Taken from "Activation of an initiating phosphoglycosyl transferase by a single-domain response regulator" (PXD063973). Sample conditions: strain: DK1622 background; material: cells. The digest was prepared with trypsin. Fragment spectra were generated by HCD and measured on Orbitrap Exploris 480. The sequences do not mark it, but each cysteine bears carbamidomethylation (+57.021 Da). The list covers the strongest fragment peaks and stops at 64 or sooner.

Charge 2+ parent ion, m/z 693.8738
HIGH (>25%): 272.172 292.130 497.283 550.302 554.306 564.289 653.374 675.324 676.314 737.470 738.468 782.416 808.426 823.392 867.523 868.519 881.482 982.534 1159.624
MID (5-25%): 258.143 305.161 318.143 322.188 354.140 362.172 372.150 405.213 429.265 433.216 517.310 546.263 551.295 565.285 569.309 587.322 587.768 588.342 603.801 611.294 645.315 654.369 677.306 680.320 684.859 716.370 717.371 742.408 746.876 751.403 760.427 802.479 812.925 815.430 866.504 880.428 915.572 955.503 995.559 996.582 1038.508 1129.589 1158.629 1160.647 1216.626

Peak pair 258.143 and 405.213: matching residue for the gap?
The step is 147.070; phenylalanine (F) has residue mass 147.068 and matches it.

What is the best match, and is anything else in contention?
GLSFTVEVGPGAPR, 99%

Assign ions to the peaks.
272.172 y2; 497.283 y5; 554.306 y6; 653.374 y7; 782.416 y8; 881.482 y9; 982.534 y10; 1129.589 y11; 1216.626 y12; 258.143 b3; 405.213 b4; 587.322 b6-H2O; 716.370 b7-H2O; 815.430 b8-H2O; 684.859 parent-H2O++

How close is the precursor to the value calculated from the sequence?
Computed m/z 693.8724, giving +2.0 ppm error.

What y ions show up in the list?
y2, y5, y6, y7, y8, y9, y10, y11 and y12.